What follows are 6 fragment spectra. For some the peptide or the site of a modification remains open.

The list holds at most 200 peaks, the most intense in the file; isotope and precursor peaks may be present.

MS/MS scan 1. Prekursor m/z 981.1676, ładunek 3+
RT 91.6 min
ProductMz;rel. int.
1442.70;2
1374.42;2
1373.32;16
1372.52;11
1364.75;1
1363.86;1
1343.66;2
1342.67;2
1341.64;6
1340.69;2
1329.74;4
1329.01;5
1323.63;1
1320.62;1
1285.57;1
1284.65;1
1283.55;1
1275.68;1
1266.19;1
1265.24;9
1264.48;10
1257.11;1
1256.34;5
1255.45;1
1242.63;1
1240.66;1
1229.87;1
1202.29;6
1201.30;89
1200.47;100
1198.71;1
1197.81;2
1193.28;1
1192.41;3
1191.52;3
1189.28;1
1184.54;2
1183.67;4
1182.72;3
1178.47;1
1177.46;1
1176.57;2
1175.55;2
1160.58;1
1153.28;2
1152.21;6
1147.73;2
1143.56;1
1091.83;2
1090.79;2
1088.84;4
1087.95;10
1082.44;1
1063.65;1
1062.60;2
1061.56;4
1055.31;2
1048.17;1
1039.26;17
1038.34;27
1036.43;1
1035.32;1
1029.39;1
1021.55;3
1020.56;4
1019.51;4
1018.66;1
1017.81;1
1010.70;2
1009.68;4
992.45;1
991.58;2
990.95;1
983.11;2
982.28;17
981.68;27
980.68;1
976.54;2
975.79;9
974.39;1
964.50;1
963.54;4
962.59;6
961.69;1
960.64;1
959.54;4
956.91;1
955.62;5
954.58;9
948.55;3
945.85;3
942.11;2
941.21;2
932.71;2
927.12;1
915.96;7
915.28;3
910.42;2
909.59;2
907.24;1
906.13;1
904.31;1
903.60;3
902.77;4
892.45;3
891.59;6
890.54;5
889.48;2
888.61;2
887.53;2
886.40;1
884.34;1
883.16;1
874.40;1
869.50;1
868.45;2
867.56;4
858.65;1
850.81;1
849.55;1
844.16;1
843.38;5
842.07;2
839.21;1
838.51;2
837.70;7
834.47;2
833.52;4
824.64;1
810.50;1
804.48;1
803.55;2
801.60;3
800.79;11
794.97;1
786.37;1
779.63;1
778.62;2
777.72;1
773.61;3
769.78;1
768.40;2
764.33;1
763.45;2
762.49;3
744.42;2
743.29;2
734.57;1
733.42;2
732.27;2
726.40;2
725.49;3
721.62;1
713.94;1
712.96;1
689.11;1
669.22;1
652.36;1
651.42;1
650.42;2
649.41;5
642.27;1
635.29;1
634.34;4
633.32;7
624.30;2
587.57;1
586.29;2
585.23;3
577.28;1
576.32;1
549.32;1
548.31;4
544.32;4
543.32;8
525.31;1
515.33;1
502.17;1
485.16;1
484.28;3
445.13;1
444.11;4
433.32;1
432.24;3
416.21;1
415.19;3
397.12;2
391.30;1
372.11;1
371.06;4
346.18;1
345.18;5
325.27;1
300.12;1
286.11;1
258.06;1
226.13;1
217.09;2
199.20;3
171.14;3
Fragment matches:
- y6, 548.31
- y7, 649.41
- y8, 762.49
- y9, 833.52
- y10, 962.59
- y11, 1061.56
- y15^2, 773.61
- y19^2, 1009.68
- y20^2, 1038.34
- y21^2, 1087.95
- y23^2, 1200.47
- y23^3, 800.79
- y24^2, 1264.48
- y26^2, 1372.52
- b2, 199.20
- b4, 415.19
- b5, 543.32
- b8, 867.56
- b16^2, 891.59
- b17^2, 941.21
- b20^2, 1090.79
- b26^2, 1340.69
- a2, 171.14
- b4 isotope, 416.21
- b5 isotope, 544.32
- y6 isotope, 549.32
- y7 isotope, 650.42
- y9 isotope, 834.47
- b8 isotope, 868.45
- y10 isotope, 963.54
- y11 isotope, 1062.60
Best candidate: VVSEQPQVGTLEERNDVVEALTGSAASR
Conf.: 99%
Modified residues: none | Matched intensity: 33% | Taxon: Homo sapiens

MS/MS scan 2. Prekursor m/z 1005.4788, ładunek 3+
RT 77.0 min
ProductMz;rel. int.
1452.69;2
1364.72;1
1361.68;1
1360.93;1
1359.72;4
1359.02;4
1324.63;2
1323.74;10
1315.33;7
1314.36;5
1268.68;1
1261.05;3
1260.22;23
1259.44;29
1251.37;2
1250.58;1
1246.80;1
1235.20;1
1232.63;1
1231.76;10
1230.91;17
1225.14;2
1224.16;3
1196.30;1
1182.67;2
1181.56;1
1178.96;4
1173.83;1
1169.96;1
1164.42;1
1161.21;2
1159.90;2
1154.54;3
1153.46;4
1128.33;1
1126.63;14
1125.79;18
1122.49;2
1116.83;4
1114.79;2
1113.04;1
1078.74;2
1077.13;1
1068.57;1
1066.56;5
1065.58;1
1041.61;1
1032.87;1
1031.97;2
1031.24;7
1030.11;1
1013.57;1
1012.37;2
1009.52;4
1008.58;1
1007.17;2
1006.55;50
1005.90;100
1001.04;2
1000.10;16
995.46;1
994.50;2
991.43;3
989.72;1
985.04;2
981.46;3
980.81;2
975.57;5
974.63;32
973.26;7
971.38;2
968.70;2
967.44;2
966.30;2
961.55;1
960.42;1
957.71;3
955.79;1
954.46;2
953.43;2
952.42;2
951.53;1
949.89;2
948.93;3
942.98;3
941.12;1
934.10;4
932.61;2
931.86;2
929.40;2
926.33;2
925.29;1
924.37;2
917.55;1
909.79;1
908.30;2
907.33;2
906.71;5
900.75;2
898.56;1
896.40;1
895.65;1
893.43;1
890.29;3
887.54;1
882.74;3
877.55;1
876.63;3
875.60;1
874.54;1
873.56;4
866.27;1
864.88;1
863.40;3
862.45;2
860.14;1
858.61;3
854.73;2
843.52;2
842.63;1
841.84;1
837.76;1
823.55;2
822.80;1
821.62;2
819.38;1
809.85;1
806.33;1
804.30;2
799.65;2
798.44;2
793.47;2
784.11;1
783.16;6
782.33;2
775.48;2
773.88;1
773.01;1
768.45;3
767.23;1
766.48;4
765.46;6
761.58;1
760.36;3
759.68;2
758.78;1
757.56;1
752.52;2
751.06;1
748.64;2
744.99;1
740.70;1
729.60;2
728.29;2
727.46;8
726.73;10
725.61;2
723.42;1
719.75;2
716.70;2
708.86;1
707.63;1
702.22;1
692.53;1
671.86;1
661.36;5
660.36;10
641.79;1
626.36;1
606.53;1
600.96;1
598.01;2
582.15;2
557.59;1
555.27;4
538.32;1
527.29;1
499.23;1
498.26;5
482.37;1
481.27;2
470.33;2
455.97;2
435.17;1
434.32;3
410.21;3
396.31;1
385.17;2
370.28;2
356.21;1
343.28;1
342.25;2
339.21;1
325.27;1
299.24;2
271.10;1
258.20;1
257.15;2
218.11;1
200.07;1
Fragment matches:
- y4, 434.32
- y6, 660.36
- y9, 1009.52
- y10, 1066.56
- y11, 1153.46
- y14, 1452.69
- y22^2, 1125.79
- y24^2, 1230.91
- y25^2, 1259.44
- y26^3, 882.74
- y27^2, 1359.02
- y29^3, 948.93
- b4, 299.24
- b5, 370.28
- b6, 498.26
- b7, 555.27
- b9, 765.46
- y26-H2O^2, 1314.36
- b11-NH3 or b21^2, 974.63
- b6 isotope, 499.23
- y6 isotope, 661.36
- b9 isotope, 766.48
- y11 isotope, 1154.54
Best candidate: LGGAAQGPLPEASKGDLPSDSGFSDPESEAK
Conf.: 99%
Modified residues: none | Matched intensity: 24% | Taxon: Homo sapiens

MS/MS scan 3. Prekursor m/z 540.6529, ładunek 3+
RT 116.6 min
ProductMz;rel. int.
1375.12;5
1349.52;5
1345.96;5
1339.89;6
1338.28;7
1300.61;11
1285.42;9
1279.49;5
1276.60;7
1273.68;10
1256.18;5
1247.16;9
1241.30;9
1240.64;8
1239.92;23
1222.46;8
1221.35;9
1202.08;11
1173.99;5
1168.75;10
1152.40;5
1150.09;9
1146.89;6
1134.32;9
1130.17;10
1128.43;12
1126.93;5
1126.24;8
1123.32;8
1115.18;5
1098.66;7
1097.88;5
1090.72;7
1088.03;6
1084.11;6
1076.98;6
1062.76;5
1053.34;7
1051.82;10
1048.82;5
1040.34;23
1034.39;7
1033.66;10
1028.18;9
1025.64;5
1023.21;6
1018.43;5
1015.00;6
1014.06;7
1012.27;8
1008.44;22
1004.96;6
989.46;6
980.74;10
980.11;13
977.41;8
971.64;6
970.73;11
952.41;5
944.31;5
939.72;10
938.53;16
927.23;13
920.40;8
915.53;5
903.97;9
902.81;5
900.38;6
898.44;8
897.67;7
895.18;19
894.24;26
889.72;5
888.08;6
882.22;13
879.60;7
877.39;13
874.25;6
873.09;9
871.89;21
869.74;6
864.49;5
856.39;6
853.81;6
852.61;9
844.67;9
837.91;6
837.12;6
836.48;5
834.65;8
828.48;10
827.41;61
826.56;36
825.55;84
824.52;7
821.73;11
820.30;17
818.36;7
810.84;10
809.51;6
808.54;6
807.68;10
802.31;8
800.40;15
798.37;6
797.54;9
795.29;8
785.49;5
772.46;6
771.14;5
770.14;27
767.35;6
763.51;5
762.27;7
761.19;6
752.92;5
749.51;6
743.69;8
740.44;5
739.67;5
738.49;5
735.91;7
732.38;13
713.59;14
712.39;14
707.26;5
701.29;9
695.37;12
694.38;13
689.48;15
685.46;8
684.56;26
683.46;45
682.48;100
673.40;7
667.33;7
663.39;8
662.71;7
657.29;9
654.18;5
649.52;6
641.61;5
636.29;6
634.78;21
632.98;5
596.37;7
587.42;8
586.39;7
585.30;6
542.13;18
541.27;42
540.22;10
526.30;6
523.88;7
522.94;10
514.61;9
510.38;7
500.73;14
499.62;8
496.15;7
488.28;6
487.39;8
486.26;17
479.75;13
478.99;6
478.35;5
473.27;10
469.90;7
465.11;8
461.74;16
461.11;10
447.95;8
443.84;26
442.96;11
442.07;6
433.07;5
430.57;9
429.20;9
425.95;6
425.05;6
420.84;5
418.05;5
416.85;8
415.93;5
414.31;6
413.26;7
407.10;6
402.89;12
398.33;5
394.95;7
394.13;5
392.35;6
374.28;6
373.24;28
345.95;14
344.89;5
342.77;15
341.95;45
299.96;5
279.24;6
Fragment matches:
- y3, 373.24
- y4, 486.26
- y5, 585.30
- y6, 682.48
- y6^2, 341.95
- b8, 825.55
- b9, 938.53
- b7-H2O, 694.38
- b7 or y13^2, 712.39
- y3 isotope, 374.28
- y6 isotope, 683.46
- b8 isotope, 826.56
- b9 isotope, 939.72
Best candidate: VPAM(ox)LPSLLPVLPEK
Conf.: 90%
Modified residues: oxidation on M4 | Matched intensity: 20% | Taxon: Homo sapiens

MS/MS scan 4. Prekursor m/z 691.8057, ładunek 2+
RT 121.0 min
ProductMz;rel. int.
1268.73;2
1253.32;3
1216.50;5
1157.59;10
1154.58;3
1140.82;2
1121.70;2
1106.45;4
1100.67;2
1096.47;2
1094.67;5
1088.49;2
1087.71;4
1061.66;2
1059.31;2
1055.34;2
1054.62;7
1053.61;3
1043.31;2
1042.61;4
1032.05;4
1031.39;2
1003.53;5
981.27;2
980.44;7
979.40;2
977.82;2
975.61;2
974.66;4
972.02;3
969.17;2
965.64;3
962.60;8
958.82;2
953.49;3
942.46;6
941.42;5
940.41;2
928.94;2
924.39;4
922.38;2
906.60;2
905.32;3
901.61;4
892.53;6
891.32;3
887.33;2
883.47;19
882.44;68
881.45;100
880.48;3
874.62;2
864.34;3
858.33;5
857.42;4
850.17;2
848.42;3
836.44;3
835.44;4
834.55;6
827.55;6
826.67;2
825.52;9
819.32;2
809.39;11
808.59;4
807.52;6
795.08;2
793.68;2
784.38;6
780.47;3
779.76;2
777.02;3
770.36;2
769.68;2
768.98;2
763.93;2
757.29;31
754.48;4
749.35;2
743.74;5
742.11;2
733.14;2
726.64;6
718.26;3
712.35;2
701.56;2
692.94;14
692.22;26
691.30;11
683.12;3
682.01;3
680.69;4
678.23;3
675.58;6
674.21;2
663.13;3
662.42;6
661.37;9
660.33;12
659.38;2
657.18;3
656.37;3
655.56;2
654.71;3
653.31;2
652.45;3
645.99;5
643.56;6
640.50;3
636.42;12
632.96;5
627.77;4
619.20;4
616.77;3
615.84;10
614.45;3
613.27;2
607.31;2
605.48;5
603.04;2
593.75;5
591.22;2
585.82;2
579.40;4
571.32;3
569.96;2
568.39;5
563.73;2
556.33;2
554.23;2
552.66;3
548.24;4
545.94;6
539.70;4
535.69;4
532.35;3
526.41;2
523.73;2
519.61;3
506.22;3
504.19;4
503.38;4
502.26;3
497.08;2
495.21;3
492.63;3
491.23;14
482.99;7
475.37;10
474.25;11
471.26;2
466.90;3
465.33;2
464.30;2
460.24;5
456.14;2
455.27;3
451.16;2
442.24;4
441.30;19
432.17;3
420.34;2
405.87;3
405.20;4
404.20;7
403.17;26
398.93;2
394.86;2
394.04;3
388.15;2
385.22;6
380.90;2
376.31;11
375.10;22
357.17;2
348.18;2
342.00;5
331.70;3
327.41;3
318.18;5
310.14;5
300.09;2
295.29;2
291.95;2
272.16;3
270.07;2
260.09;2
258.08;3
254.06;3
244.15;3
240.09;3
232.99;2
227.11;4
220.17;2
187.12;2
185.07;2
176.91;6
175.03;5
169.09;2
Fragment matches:
- y1, 175.03
- y4, 568.39
- y6, 784.38
- y7, 881.45
- y7^2, 441.30
- y8, 980.44
- y11^2, 636.42
- b4, 403.17
- b5, 502.26
- b4-H2O, 385.22
- a4, 375.10
- a5, 474.25
- b4 isotope, 404.20
- y7 isotope, 882.44
- y8 isotope, 981.27
Best candidate: (pyro)-QSGFVPESMFDR
Conf.: 95%
Modified residues: cyclisation to pyroglutamate on the N-terminus | Matched intensity: 29% | Taxon: Homo sapiens

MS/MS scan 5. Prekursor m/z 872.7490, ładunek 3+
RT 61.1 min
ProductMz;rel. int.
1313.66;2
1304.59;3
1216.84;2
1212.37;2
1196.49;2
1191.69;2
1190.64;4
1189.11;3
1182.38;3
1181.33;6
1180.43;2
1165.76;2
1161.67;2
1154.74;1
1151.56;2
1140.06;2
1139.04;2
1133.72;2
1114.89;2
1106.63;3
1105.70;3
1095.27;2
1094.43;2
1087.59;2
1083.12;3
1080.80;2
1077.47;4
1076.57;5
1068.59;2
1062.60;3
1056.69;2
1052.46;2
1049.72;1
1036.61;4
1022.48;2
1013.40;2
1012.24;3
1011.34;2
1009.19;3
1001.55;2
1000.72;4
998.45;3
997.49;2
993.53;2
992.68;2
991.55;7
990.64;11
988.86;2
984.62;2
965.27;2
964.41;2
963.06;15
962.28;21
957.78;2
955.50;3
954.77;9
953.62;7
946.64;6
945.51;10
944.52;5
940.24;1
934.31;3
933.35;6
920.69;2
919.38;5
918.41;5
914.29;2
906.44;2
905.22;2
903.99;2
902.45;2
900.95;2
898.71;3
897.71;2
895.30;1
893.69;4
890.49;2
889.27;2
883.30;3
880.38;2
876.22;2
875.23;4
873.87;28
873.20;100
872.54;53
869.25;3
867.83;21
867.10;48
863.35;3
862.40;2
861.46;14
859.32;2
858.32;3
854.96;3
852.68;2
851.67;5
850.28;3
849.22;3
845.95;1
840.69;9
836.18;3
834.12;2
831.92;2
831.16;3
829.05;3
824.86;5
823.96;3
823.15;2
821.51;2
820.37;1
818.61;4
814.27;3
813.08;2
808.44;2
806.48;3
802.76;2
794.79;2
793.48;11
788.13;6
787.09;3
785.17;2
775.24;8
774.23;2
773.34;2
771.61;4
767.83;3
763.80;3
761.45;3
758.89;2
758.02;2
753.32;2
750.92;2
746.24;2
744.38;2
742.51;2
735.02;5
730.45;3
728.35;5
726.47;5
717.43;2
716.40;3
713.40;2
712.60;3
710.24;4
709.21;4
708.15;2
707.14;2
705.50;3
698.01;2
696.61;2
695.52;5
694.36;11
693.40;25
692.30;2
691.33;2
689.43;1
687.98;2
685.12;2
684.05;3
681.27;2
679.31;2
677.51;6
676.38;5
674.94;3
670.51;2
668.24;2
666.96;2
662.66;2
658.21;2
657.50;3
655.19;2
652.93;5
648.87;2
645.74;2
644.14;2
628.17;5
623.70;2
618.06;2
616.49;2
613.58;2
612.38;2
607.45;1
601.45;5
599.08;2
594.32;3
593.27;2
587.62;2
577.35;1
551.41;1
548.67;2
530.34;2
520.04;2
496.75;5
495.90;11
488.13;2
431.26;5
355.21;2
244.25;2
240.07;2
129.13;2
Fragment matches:
- y4, 431.26
- y6, 601.45
- y7, 730.45
- y9, 945.51
- y10, 1076.57
- y11, 1133.72
- y12, 1190.64
- y13^2, 652.93
- b9, 954.77
- a7, 726.47
- precursor-H2O^3, 867.10
- y9 isotope, 946.64
- y12 isotope, 1191.69
Best candidate: (pyro)-QKPM(ox)NVGLSETQNGGMSQEAVGNIK
Conf.: 99%
Modified residues: cyclisation to pyroglutamate on the N-terminus and oxidation on M4 | Matched intensity: 12% | Taxon: Homo sapiens

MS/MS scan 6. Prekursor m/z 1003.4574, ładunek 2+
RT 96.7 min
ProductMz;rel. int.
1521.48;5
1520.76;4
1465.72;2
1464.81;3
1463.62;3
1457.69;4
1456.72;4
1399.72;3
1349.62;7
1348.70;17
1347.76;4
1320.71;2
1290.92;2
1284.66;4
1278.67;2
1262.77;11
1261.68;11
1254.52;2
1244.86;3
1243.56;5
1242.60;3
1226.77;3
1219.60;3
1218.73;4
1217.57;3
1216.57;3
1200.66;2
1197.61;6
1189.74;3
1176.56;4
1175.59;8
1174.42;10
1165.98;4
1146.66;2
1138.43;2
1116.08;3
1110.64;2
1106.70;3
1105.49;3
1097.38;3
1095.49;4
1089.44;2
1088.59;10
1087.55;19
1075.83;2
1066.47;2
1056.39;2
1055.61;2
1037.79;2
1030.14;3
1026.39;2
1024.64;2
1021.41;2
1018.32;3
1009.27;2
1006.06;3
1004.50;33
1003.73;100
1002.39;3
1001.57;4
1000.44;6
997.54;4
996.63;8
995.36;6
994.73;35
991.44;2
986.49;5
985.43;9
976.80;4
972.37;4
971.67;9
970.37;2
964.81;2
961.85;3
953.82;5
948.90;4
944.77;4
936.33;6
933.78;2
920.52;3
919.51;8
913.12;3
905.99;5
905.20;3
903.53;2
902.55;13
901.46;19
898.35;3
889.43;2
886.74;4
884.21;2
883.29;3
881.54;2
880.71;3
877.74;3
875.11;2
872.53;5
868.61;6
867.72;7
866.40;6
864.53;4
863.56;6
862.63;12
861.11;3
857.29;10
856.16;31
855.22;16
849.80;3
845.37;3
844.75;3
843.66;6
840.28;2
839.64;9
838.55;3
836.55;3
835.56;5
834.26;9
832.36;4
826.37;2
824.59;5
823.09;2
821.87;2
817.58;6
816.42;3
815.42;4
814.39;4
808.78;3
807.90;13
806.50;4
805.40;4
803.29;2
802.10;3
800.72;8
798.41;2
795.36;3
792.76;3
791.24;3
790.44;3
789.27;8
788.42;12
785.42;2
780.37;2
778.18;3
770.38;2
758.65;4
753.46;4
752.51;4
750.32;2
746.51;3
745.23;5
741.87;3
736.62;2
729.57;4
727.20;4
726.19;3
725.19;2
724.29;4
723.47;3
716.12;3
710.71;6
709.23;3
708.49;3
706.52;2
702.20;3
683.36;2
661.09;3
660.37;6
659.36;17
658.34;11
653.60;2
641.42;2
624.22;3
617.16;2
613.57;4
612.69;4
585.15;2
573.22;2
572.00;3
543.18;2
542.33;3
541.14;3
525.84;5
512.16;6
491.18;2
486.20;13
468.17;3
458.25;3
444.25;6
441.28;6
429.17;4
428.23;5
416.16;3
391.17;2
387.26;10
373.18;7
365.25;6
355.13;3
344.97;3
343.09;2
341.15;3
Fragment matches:
- y3, 365.25
- y4, 512.16
- y5, 659.36
- y6, 788.42
- y7, 901.46
- y8, 1000.44
- y9, 1087.55
- y11, 1261.68
- y12, 1348.70
- y13, 1463.62
- y14, 1520.76
- y15^2, 817.58
- b4, 373.18
- b5, 486.20
- b7, 658.34
- b9, 832.36
- b10, 919.51
- b12, 1105.49
- b14, 1347.76
- y6-H2O, 770.38
- b4-H2O, 355.13
- b9-H2O, 814.39
- b13-H2O, 1200.66
- a5, 458.25
- precursor-H2O^2, 994.73
- y5 isotope, 660.37
- y6 isotope, 789.27
- y7 isotope, 902.55
- b10 isotope, 920.52
- y8 isotope, 1001.57
- y9 isotope, 1088.59
- y12 isotope, 1349.62
- y13 isotope, 1464.81
Best candidate: VGDTLGDSSSSVLEFM(ox)SMK
Conf.: 80%
Lower-ranked matches: VGDTLGDSSSSVLEFMSM(ox)K (prob. 20%)
Taxon: Homo sapiens

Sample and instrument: Source organism: Homo sapiens. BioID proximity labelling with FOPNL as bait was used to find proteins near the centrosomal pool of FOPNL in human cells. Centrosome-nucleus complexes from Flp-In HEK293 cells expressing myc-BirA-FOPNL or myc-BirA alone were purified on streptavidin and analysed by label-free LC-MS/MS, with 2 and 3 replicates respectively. Sample conditions: strain: HEK293 Flp-In T-REx; material: centrosome-nucleus complexes; extract: streptavidin pull-down (BioID). Digested with trypsin. Fragment spectra were generated by CID and measured on Orbitrap Fusion. Fragment tolerance: 0.5 m/z.